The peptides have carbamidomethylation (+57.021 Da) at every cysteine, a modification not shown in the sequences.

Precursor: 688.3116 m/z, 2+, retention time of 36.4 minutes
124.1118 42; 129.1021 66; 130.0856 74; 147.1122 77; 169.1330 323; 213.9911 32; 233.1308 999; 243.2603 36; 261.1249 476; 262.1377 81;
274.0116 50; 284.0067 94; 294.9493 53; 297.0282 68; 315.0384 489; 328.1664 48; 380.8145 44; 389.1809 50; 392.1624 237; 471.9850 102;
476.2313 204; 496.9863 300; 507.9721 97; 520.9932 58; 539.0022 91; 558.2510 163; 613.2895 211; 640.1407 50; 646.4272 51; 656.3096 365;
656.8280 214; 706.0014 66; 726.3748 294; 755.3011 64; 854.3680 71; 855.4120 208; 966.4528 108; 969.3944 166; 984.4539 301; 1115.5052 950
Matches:
  M(ox)IMEELHDVDK	very high
Modified residues: oxidation on M1
Molecular formula: C57H94N14O21S2
Calculated mass: 1374.6159 Da
Intensity explained: 65%
From protein: Vacuolar protein sorting-associated protein 41 homolog (VPS41, P49754)
Position in protein: 672-682
Observed mass: 1374.609 Da
Stretches of unproven order: M1-I2, D8-V9
Ion assignments:
| m/z | ion |
|---|---|
| 129.1021 | y(1)-H2O |
| 130.0856 | y(1)-NH3 |
| 147.1122 | y(1) |
| 233.1308 | a(2) |
| 261.1249 | b(2) |
| 262.1377 | y(2) |
| 328.1664 | b(3)-CH4SO |
| 392.1624 | b(3) |
| 476.2313 | y(4) |
| 558.2510 | y(9)²⁺ |
| 613.2895 | y(5) |
| 656.3096 | parent-CH4SO²⁺ |
| 726.3748 | y(6) |
| 855.4120 | y(7) |
| 966.4528 | y(8)-H2O |
| 984.4539 | y(8) |
| 1115.5052 | y(9) |

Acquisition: This sample is of Homo sapiens origin. Protease used: trypsin. For these spectra the fragmentation method was HCD.